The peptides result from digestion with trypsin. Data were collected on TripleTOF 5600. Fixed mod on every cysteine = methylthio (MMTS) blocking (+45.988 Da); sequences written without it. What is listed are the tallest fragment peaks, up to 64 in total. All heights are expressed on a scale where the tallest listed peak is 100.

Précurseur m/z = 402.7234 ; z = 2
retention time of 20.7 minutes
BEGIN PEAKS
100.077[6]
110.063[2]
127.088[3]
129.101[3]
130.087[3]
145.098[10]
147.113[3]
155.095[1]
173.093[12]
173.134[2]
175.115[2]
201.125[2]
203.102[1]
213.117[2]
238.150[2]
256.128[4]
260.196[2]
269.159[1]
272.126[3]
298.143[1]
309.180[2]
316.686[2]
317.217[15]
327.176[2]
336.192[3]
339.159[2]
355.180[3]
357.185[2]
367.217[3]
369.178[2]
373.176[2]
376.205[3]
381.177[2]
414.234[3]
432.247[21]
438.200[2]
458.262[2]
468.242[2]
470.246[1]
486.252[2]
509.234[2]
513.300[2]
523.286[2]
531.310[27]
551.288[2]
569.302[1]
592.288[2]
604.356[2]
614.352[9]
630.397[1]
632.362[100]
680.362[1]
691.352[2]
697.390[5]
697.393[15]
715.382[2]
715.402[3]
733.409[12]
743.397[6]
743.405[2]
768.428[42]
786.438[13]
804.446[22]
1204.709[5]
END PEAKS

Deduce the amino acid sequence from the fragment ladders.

With m/z 402.7234 and charge 2+, the precursor has a neutral mass of 803.432 Da.

y ions read from the C-terminal end; the starting point is water plus a proton (19.018):
y1 147.113: +128.095 = K
y2 260.196: +113.083 = L/I
y3 317.217: +57.021 = G
y4 432.247: +115.030 = D
y5 531.310: +99.063 = V
y6 632.362: +101.052 = T
y7 733.409: +101.047 = T
Whole peptide (MH+) minus the last y ion: 71.03 = A

Result: ATTVDGLK, 803.439 Da (calculated). Telling L from I takes more than these masses.

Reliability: 99%
Fragment ions: y1-18 at 129.101, y1-17 at 130.087, a2 at 145.098, y1 at 147.113, b2 at 173.093, int TV at 201.125, int TT at 203.102, b3-18 at 256.128, y2 at 260.196, int VDG at 272.126, y6(2+) at 316.686, y3 at 317.217, y4-18 at 414.234, y4 at 432.247, y5-18 at 513.300, y5 at 531.310, y6-18 at 614.352, y6 at 632.362, y7-18 at 715.402, y7 at 733.409, p at 804.446